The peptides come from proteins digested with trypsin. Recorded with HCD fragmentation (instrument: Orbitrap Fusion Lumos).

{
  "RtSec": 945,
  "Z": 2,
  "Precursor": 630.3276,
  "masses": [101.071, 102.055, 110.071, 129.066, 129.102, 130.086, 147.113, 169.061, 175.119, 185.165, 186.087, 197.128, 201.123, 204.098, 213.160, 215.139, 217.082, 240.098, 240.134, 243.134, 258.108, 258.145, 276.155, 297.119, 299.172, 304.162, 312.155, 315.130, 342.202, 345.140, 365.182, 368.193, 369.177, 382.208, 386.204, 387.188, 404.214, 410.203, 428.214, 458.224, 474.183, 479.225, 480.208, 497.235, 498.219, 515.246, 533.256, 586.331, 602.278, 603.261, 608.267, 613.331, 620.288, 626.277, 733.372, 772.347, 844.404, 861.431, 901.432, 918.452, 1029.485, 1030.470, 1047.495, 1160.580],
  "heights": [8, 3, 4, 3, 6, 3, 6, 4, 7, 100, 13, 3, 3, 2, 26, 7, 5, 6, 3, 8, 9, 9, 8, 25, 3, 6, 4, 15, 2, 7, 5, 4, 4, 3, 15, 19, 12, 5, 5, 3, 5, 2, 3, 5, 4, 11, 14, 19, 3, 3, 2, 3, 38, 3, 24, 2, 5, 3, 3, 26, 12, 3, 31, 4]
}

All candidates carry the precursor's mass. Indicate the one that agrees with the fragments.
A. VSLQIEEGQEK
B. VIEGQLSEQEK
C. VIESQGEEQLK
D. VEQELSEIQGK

Best fit: B
The counts of b and y ions that match are 4 for A, 12 for B, 6 for C and 2 for D.

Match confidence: confident, 99%
Fragment ions:
m/z 101.071: imm. Q
m/z 102.055: imm. E
m/z 129.102: y1-H2O+
m/z 130.086: y1-NH3+
m/z 147.113: y1+
m/z 185.165: a2+
m/z 186.087: int GQ
m/z 201.123: int LS
m/z 213.160: b2+
m/z 215.139: int IE-CO
m/z 217.082: int SE
m/z 240.098: int EQ-H2O
m/z 243.134: int IE
m/z 258.108: int EQ
m/z 258.145: y2-H2O+
m/z 276.155: y2+
m/z 297.119: int EGQ-H2O
m/z 299.172: int GQL
m/z 315.130: int EGQ
m/z 342.202: b3+
m/z 345.140: int SEQ
m/z 386.204: y3-H2O+
m/z 387.188: y3-NH3+
m/z 404.214: y3+
m/z 428.214: int IEGQ
m/z 458.224: int QLSE
m/z 474.183: int SEQE
m/z 515.246: y4-H2O+
m/z 533.256: y4+
m/z 602.278: y5-H2O+
m/z 603.261: y5-NH3+
m/z 620.288: y5+
m/z 733.372: y6+
m/z 844.404: y7-NH3+
m/z 861.431: y7+
m/z 901.432: y8-NH3+
m/z 918.452: y8+
m/z 1029.485: y9-H2O+
m/z 1030.470: y9-NH3+
m/z 1047.495: y9+
m/z 1160.580: y10+